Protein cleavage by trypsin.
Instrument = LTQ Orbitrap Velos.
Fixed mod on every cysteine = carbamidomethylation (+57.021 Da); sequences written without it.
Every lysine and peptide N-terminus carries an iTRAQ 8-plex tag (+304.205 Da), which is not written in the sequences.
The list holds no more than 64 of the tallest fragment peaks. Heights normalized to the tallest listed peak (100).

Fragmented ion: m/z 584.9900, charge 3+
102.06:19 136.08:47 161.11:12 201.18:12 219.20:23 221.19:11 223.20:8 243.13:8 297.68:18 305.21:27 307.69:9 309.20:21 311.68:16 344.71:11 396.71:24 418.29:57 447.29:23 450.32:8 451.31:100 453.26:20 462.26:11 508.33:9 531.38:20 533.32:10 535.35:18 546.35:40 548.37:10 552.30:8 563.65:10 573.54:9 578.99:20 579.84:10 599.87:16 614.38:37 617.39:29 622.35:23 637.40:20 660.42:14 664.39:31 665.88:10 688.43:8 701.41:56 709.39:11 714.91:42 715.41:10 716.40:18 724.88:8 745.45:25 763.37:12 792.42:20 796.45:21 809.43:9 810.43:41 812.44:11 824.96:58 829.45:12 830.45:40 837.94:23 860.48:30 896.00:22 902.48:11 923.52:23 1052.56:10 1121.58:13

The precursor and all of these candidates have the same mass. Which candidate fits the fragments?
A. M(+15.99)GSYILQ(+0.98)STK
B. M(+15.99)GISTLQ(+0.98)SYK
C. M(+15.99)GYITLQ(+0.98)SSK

Option: B; peptide: M(+15.99)GISTLQ(+0.98)SYK. The b and y ion matches total 1 for A, 10 for B and 1 for C.

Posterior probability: 0.99
Peak assignments: {"immonium Y": 136.08, "tag ion": 305.21, "y2^2": 307.69, "y1": 451.31, "p-H2O^3": 578.99, "y2": 614.38, "b3": 622.35, "y3": 701.41, "b4": 709.39, "b5-H2O": 792.42, "b5": 810.43, "y4-H2O": 812.44, "y4": 830.45, "b6": 923.52, "b7": 1052.56, "b8-H2O": 1121.58}